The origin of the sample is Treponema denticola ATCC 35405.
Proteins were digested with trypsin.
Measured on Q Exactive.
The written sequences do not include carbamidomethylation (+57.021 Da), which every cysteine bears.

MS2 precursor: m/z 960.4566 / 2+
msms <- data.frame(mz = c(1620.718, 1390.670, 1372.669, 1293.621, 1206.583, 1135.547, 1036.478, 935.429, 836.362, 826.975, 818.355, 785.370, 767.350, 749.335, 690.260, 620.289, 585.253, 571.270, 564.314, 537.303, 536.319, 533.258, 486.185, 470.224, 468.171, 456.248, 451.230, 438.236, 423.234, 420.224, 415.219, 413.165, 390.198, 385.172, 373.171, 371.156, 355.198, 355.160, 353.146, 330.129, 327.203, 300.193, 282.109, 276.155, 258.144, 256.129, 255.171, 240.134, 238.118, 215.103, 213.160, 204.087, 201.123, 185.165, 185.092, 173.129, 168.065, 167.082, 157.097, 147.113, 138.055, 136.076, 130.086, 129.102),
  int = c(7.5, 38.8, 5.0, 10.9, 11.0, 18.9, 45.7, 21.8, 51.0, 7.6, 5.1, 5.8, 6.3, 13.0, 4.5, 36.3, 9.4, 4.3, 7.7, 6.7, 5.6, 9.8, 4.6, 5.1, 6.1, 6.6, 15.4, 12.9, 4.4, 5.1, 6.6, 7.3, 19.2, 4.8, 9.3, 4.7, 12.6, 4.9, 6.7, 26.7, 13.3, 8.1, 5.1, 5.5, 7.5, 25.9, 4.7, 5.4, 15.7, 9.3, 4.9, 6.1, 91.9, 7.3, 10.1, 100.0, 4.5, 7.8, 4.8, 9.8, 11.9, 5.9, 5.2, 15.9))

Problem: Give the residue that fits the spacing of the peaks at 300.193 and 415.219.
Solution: The step is 115.026; aspartate (D) has residue mass 115.027 and matches it.

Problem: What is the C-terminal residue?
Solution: K = lysine.

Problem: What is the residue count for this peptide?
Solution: It contains 18 residues.

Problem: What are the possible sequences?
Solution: SLVDDPSAVTVSESE(me)NEK
How sure: 0.90

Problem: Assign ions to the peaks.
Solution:
173.13	a2+
201.12	b2+
836.36	y7+
1036.48	y9+
1390.67	y13+
620.29	y5+
330.13	VDD internal
256.13	PSA internal
935.43	y8+
390.20	y3+
1135.55	y10+
129.10	y1-H2O+
238.12	PSA-H2O internal
749.34	y6+
355.20	PSAV internal
1206.58	y11+
1293.62	y12+
185.09	PS internal
533.26	y4+
147.11	y1+
373.17	y3-NH3+
215.10	VD internal
300.19	b3+
167.08	PS-H2O internal
258.14	y2-H2O+
1620.72	y15+
185.17	LV-CO internal
415.22	b4+
456.25	PSAVT internal
767.35	b8-H2O+
785.37	b8+
276.16	y2+
130.09	y1-NH3+
818.36	y7-H2O+
1372.67	y13-H2O+
213.16	LV internal
157.10	PS-CO internal
371.16	DPSA internal